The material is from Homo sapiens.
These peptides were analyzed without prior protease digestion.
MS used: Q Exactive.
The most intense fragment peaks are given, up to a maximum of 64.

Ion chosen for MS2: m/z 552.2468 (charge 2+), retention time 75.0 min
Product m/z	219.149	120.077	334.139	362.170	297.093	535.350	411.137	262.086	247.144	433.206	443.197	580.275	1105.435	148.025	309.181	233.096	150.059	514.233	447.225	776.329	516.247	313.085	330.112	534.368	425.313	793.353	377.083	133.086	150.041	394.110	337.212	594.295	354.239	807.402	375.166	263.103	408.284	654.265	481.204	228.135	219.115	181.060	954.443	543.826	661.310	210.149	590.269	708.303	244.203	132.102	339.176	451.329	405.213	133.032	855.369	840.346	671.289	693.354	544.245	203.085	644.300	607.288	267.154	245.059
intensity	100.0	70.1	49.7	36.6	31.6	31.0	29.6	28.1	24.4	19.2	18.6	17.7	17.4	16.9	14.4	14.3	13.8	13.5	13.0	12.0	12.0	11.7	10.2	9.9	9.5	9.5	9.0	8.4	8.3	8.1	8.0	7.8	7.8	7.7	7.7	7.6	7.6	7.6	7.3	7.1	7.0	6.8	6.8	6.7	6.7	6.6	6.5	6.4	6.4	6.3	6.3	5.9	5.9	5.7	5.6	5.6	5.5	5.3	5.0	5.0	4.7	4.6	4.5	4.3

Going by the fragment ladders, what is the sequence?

The neutral mass calculated from the precursor m/z 552.2468 and charge 2+ is 1102.479 Da.

y series read C-terminus first; origin at water plus a proton (19.018):
y1 150.059: +131.041 = M
y2 297.093: +147.034 = M(+15.99)
y3 411.137: +114.044 = N
y5 671.289: +260.152 = possibly F + L/I (order not shown)
Subtract the last y ion from the whole peptide (MH+): 432.20 = an open gap

b series, N-terminal residue first, counted from a proton (1.007):
b2 247.144: +246.137 = possibly F + V (order not shown)
b3 362.170: +115.026 = D
b4 433.206: +71.036 = A
b5 580.275: +147.069 = F
b6 693.354: +113.079 = L/I
b7 807.402: +114.048 = N
b8 954.443: +147.041 = M(+15.99)
Subtract the last b ion from the whole peptide (MH+, less water): 131.03 = M

These singly charged ions give only part of the sequence: [gap 246.137]DAFLNM[+15.9949]M. Any L could be I.

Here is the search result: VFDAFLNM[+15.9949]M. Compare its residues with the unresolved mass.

Gap 246.137 -> VF (246.137)
Whole peptide: calculated 1102.483 Da, measured 1102.479.

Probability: 99%
Assignments:
* 219.149 = a2
* 334.139 = internal FDA
* 362.170 = b3
* 297.093 = y2
* 411.137 = y3
* 247.144 = b2
* 433.206 = b4
* 580.275 = b5
* 233.096 = y2-CH4SO
* 150.059 = y1
* 447.225 = internal DAFL
* 793.353 = y7-CH4SO
* 394.110 = y3-NH3
* 807.402 = b7
* 375.166 = internal LNM[+15.9949]
* 654.265 = y5-NH3
* 481.204 = internal FDAF
* 954.443 = b8
* 405.213 = a4
* 671.289 = y5
* 693.354 = b6
* 607.288 = y5-CH4SO